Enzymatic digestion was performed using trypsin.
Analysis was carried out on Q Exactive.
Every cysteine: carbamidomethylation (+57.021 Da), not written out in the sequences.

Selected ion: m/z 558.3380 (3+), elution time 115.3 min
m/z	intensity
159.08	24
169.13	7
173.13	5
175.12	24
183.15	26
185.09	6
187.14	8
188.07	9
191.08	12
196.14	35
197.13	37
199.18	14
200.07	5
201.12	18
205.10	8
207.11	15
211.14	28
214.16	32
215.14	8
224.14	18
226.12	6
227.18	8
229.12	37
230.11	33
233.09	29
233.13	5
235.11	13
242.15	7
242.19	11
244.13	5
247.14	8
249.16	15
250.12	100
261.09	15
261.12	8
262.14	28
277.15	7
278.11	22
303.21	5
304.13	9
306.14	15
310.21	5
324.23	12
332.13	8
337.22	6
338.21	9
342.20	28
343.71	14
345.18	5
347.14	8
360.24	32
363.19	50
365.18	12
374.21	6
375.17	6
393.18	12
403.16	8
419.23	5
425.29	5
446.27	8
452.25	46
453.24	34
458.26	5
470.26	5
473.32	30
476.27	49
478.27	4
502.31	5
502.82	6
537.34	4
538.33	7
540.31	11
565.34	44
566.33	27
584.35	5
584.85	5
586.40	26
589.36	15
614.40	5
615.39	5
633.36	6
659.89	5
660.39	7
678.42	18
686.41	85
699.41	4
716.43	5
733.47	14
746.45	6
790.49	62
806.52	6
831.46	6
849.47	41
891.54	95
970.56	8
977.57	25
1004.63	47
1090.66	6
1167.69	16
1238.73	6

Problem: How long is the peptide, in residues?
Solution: The peptide is 14 residues long.

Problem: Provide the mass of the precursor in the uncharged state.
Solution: 1671.992 Da, which is the difference m/z − 1.00728 multiplied by 3.

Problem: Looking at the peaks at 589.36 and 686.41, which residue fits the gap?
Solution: The two peaks differ by 97.05; this matches proline (P), residue mass 97.05.

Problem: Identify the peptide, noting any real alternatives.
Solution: QIIDLIKYPIITDK
Estimated probability: 0.99

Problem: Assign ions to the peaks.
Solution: {"a2": 214.16, "b2-H2O": 224.14, "b2": 242.15, "y2-H2O": 244.13, "y2": 262.14, "PII internal": 324.23, "b3-H2O": 337.22, "b3-NH3": 338.21, "IID internal": 342.20, "y6^2": 343.71, "y3-H2O": 345.18, "y3": 363.19, "YPI internal": 374.21, "b4-H2O": 452.25, "b4-NH3": 453.24, "y4-H2O": 458.26, "b4": 470.26, "y4": 476.27, "PIITD internal": 540.31, "b5-H2O": 565.34, "y5": 589.36, "y11^2": 659.89, "y11^2 13C": 660.39, "b6-H2O": 678.42, "y6": 686.41, "y12^2": 716.43, "b7-H2O": 806.52, "y7-H2O": 831.46, "y7": 849.47, "b8-NH3": 970.56, "y8": 977.57, "y9": 1090.66}

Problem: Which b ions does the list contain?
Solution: b2 and b4.